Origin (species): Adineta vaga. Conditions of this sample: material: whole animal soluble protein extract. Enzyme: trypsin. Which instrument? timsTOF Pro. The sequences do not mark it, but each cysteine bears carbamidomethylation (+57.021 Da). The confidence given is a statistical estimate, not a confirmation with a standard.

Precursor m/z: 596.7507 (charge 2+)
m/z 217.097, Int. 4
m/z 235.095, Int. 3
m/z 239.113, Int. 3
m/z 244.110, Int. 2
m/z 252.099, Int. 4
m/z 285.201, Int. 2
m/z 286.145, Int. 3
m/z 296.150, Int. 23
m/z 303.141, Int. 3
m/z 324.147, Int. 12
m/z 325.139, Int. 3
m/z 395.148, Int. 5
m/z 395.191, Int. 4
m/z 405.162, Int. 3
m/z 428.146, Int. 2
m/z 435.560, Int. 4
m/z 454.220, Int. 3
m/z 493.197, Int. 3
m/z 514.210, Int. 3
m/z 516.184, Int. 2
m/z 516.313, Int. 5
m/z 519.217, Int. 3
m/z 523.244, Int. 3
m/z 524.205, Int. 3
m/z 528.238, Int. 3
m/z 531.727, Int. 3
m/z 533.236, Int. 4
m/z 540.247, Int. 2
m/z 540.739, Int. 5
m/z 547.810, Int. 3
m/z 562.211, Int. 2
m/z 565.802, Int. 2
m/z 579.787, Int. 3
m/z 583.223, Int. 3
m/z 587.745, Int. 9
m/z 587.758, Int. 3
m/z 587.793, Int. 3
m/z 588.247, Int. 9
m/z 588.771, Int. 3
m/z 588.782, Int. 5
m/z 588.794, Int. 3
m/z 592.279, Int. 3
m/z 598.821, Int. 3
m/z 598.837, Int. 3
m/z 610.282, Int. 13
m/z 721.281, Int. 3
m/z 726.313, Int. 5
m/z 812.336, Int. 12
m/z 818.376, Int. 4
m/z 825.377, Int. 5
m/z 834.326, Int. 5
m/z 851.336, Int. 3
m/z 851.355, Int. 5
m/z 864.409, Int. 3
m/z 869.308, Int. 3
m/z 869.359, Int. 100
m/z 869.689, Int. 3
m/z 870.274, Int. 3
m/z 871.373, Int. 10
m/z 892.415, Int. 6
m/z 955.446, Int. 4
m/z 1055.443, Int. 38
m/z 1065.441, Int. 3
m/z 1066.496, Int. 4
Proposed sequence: HWGSDSSSSSR 99%
Mods: none
Theoretical neutral mass: 1191.4905 Da
Share of listed intensity explained: 58%
Bond coverage: 5 of 10
Residues the ladder does not order: S4-D5, S7-R11
Marked peaks:
y(5) 523.244
y(6) +S 610.282
y(8) +SD 812.336
y(9) +G 869.359
y(10) +W 1055.443
b(2) +HW 324.147
b(5) +GSD 583.223
y(6)-H2O 592.279
y(9)-H2O 851.355
y(10)-H2O^2+ 519.217
a(2) 296.150
prec-H2O^2+ 587.745
prec-NH3^2+ 588.247
int. WG 244.110